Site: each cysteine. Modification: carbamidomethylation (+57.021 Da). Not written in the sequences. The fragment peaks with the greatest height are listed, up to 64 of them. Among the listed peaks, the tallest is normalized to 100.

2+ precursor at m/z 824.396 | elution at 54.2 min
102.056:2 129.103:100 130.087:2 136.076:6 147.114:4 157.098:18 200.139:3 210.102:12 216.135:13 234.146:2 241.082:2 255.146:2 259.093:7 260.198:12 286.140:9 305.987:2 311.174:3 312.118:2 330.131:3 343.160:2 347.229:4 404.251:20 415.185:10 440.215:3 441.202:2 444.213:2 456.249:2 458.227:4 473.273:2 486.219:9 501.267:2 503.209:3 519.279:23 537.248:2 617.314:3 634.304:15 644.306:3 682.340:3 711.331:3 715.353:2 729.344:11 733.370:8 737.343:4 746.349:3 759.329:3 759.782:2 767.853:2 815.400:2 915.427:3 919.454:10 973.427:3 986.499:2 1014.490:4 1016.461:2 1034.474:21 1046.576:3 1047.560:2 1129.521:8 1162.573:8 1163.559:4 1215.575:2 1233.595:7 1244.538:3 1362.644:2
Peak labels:
- 260.198: y(2)
- 347.229: y(3)
- 404.251: y(4)
- 519.279: y(5)
- 634.304: y(6)
- 733.370: y(7)
- 919.454: y(8)
- 1034.474: y(9)
- 1162.573: y(10)
- 1233.595: y(11)
- 617.314: y(11)++
- 1362.644: y(12)
- 746.349: y(13)++
- 157.098: b(2)
- 286.140: b(3)
- 415.185: b(4)
- 486.219: b(5)
- 729.344: b(7)
- 915.427: b(8)
- 1014.490: b(9)
- 1129.521: b(10)
- 1244.538: b(11)
- 501.267: y(5)-H2O
- 715.353: y(7)-H2O
- 1016.461: y(9)-H2O
- 737.343: y(13)-H2O++
- 711.331: b(7)-H2O
- 129.103: a(2)
- 458.227: a(5)
- 986.499: a(9)
- 815.400: precursor-H2O++
- 200.139: int. AK
- 216.135: int. SK
- 241.082: int. EE-H2O
- 259.093: int. EE
- 312.118: int. EEA-H2O
- 330.131: int. EEA
- 102.056: Imm-E
First choice: GVEEAKDWVDN(+0.98)GSKL (99%)
Chemical formula: C71H110N18O27; Share of listed intensity explained: 82%; Cleavages seen: 12 of 14; Organism: Clostridioides difficile; Observed mass: 1646.777 Da; Residues the ladder does not order: G1-V2, K14-L15

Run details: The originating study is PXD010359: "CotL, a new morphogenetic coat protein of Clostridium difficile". This one is from Clostridioides difficile 630. Sample details: strain: 630; material: spores; extract: total spore proteins, urea 8 M. The sample was digested using trypsin. MS2 spectra: HCD, acquired on Q Exactive HF.